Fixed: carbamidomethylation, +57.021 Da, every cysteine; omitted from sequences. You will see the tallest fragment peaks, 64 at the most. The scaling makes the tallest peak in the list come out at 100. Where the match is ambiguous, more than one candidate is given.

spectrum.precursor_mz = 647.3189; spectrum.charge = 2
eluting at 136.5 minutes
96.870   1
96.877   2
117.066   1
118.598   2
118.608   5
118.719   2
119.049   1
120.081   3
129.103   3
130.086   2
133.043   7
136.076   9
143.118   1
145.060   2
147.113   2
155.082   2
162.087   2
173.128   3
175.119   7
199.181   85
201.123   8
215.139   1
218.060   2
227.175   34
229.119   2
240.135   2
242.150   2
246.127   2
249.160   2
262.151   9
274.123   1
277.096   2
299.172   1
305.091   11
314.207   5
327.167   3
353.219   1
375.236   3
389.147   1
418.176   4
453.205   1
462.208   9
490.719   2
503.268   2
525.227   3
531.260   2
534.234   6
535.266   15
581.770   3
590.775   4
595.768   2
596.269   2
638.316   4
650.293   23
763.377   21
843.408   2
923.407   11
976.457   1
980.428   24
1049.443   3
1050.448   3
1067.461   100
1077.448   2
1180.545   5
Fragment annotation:
* 175.119 = y1
* 262.151 = y2
* 375.236 = y3
* 535.266 = y4
* 650.293 = y5
* 763.377 = y6
* 923.407 = y7
* 462.208 = y7^2
* 980.428 = y8
* 490.719 = y8^2
* 1067.461 = y9
* 534.234 = y9^2
* 1180.545 = y10
* 590.775 = y10^2
* 227.175 = b2
* 314.207 = b3
* 531.260 = b5
* 453.205 = y7-H2O^2
* 1049.443 = y9-H2O
* 525.227 = y9-H2O^2
* 581.770 = y10-H2O^2
* 353.219 = b4-H2O
* 199.181 = a2
* 503.268 = a5
* 638.316 = precursor-H2O^2
* 117.066 = int SG-CO
* 145.060 = int SG
* 173.128 = int LS-CO
* 201.123 = int LS
* 218.060 = int GC
* 229.119 = int LD
* 246.127 = int CL-CO
* 274.123 = int CL
* 305.091 = int SGC
* 389.147 = int CLD
* 418.176 = int LSGC
* 133.043 = imm(C(cam))
* 1050.448 = y9-H2O M+1
Best match: LLSGCLDCLSR
Certainty: 0.99
Monoisotopic mass: 1292.6217 Da
Share of listed intensity explained: 88%
Cleavages seen: 10 of 10
Measured neutral mass: 1292.623 Da
Order not shown by the fragments: none

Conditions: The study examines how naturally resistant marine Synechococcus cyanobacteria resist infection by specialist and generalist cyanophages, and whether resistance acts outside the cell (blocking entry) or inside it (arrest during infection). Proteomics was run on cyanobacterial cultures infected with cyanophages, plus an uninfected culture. Sample conditions: organism: Synechococcus; treatment: cyanophage infection. Enzyme: trypsin. MS/MS on Q Exactive, fragmentation by HCD.